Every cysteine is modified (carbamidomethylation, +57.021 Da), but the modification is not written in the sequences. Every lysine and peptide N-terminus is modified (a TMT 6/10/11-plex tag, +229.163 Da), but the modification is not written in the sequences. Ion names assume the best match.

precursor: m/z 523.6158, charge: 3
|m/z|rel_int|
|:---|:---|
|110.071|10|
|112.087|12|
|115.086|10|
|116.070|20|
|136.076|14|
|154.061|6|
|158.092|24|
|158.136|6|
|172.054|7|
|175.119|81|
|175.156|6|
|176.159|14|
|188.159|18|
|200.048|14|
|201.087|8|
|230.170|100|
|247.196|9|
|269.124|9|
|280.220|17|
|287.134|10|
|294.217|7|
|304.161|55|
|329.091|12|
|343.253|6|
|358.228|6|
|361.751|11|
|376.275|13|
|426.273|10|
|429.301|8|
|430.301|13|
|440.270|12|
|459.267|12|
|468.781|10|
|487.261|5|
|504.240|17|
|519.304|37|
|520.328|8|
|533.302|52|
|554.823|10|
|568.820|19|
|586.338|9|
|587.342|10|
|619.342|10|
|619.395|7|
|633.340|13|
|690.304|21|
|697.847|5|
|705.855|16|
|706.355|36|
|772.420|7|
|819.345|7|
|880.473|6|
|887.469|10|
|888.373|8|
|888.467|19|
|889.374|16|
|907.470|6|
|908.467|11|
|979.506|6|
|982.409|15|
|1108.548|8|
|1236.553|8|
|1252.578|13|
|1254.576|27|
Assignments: 230.170 = intact tag; 175.119 = y1+; 304.161 = y2+; 533.302 = b5++; 158.092 = y1-NH3+; 690.304 = y6+; 568.820 = b6++; 504.240 = y4+; 982.409 = y8+; 136.076 = immonium Y; 633.340 = b7++; 112.087 = immonium R-NH3; 440.270 = b3++; 468.781 = b4++; 287.134 = y2-NH3+; 294.217 = b1++; 819.345 = y7+
Peptide: KYEGEAEER, 99%
Mods: only the fixed ones; Calculated mass: 1567.8248 Da; Backbone bonds with an ion: 8 of 8; Source protein: Amphiregulin (AREG, P15514); Protein's organism: Homo sapiens; Observed mass: 1567.826 Da; Order not fixed by the main ion series: none

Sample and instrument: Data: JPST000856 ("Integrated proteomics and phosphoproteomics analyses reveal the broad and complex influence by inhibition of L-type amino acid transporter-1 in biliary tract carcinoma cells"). Material from Homo sapiens was analysed. Experimental condition: strain: KKU-213; material: biliary tract cancer cells; extract: whole proteome. The digestion used trypsin. Acquisition instrument: Q Exactive.